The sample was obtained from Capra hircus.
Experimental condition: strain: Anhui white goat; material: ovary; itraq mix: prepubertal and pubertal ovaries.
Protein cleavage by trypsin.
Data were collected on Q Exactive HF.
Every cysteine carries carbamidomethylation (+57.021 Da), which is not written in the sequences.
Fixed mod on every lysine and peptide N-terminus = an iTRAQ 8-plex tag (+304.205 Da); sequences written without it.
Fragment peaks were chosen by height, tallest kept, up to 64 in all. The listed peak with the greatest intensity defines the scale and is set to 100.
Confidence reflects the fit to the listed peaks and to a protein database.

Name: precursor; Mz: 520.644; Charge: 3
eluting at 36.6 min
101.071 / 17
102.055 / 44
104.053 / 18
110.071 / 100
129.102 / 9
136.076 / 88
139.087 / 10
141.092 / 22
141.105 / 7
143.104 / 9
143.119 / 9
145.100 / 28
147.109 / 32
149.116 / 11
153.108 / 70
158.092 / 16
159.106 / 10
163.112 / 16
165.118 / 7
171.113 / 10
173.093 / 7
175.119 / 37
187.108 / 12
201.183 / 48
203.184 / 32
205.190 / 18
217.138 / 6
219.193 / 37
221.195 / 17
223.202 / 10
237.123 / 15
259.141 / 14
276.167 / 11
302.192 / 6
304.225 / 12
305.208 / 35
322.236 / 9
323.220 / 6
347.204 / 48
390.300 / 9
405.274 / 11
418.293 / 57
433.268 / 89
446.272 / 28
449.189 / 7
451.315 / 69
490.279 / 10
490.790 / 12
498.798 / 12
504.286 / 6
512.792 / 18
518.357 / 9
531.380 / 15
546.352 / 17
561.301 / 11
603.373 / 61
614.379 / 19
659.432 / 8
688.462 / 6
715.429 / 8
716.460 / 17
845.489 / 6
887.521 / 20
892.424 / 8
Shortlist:
* QLGLETYK (prob. 0.99)
Share of listed intensity explained: 34%; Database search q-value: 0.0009; Taxon: Capra hircus
Assigned peaks:
- Imm-Q, 101.071
- Imm-E, 102.055
- Imm-Y, 136.076
- intact tag, 305.208
- a1, 405.274
- b1, 433.268
- y1, 451.315
- a2, 518.357
- b2, 546.352
- b3, 603.373
- y2, 614.379
- a4, 688.462
- y3, 715.429
- b4, 716.460
- b5, 845.489